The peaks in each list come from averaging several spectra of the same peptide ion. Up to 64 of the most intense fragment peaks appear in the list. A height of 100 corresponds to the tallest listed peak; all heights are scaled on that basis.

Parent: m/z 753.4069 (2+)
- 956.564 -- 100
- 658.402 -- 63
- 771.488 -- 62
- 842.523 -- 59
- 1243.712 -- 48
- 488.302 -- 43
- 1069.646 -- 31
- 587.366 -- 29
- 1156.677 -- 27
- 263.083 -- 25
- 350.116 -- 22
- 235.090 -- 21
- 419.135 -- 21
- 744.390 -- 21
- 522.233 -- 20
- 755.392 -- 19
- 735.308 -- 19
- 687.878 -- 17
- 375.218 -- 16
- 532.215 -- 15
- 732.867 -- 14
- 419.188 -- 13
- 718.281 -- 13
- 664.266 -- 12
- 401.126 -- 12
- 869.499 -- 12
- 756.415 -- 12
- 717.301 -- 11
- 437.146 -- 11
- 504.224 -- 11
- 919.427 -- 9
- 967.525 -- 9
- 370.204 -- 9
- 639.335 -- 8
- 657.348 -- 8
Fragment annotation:
375.218: y3 +VEK
488.302: y4 +L
587.366: y5 +V
658.402: y6 +A
771.488: y7 +L
842.523: y8 +A
956.564: y9 +N
1069.646: y10 +L
1156.677: y11 +S
1243.712: y12 +S
687.878: y13^2 +M
263.083: b2 +MM
350.116: b3 +S
437.146: b4 +S
664.266: b6 +LN
735.308: b7 +A
919.427: b9 +LA
419.135: b4-H2O
532.215: b5-H2O
717.301: b7-H2O
718.281: b7-NH3
235.090: a2
744.390: p-H2O^2
370.204: internal NALA
419.188: internal MSSL
First choice: MMSSLNALAVLVEK
Est. probability: 99%
Modified residues: none | Molecular formula: C65H116N16O20S2 | Calculated mass: 1504.7993 Da | Backbone bonds with an ion: 11 of 13 | Order not shown by the fragments: V12-K14

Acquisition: The sample derives from Zea mays. Peptides were fragmented with CID.